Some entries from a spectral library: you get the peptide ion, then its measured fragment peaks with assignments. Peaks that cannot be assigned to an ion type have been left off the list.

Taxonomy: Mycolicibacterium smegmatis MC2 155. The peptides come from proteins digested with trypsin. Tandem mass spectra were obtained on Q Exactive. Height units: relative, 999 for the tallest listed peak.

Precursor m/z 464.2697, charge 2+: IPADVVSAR
70.066(945) (immonium P)
72.082(452) (immonium V)
86.097(999) (immonium L/I)
112.087(46) (immonium R-NH3)
141.102(181) (internal-PA-CO)
158.092(56) (y1-NH3)
169.098(126) (internal-PA)
175.119(166) (y1)
183.149(54) (a2)
187.108(41) (internal-VS)
284.124(120) (internal-PAD)
333.188(36) (y3)
407.723(125) (y8++)
432.257(81) (y4)
531.325(99) (y5)
646.353(153) (y6)
717.391(178) (y7)
814.437(54) (y8)
How sure: confident

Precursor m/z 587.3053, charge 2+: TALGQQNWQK
84.045(165) (immonium Q-NH3)
84.082(204) (immonium K-NH3)
86.097(999) (immonium L/I)
101.072(303) (immonium Q)
129.103(183) (y1-H2O)
130.087(121) (y1-NH3)
143.118(84) (internal-LG-CO)
145.097(572) (a2)
147.113(157) (y1)
155.082(51) (b2-H2O)
157.134(85) (internal-AL-CO)
159.092(50) (immonium W)
171.113(104) (internal-LG)
173.092(498) (b2)
185.128(65) (internal-AL)
186.087(72) (internal-GQ)
258.145(90) (y2-NH3)
268.167(51) (b3-H2O)
275.171(64) (y2)
429.191(50) (internal-QNW)
461.251(51) (y3)
575.296(90) (y4)
703.348(96) (y5)
871.398(72) (y7-NH3)
888.435(279) (y7)
1001.507(88) (y8)
How sure: confident